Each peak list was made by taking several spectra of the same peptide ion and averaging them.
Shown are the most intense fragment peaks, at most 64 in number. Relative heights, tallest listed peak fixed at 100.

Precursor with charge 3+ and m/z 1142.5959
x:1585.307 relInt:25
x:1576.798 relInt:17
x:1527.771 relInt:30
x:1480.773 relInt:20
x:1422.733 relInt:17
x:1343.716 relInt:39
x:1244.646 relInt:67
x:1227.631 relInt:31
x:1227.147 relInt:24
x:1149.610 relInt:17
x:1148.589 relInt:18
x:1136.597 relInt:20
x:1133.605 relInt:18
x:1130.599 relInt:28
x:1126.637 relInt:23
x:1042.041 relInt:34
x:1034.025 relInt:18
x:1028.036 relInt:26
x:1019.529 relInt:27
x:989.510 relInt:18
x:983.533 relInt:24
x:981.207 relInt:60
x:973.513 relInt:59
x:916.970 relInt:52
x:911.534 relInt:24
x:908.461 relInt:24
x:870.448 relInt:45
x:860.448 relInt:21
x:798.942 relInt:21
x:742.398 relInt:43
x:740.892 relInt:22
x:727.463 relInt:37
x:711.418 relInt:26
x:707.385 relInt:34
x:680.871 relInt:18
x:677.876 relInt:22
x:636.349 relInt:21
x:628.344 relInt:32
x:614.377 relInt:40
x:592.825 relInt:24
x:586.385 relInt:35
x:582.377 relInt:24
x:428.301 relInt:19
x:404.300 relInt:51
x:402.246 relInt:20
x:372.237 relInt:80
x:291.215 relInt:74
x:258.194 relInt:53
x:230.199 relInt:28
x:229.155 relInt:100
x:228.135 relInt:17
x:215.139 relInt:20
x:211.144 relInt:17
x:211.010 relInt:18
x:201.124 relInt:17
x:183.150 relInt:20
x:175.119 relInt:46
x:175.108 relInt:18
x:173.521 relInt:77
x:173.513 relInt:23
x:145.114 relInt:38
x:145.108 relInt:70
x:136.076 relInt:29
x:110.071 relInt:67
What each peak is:
175.119,y1
402.246,y3
636.349,y5
707.385,y6
870.448,y7
983.533,y8
1130.599,y9
1244.646,y10
1343.716,y11
1480.773,y12
740.892,y12 2+
1227.147,y19 2+
1527.771,y24 2+
258.194,b1
372.237,b2
582.377,b4
711.418,b5
973.513,b7
680.871,b9 2+
916.970,b13 2+
1042.041,b15 2+
1148.589,b17 2+
908.461,b13-NH3 2+
230.199,a1
1136.597,precursor-H2O 3+
183.150,int. PI-CO
211.144,int. PI
228.135,int. NL
110.071,immonium H
136.076,immonium Y
145.108,cleaved tag
1227.631,y19 2+ 13C
Sequence: [iTRAQ4plex]-INPIEFDK[iTRAQ4plex]DEQTNLHVNFIYAFSNLR
How sure: 0.99
Also possible: none in contention
Formula: C151[13C]6H237N39[15N]2O45 | Intensity explained: 52% | Order not fixed by the main ion series: P3-I4, F6-D7, K8-D9, E10-N13, F22-S23, N24-L25

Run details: Source species: Plasmodium falciparum. Fragmentation was done with HCD.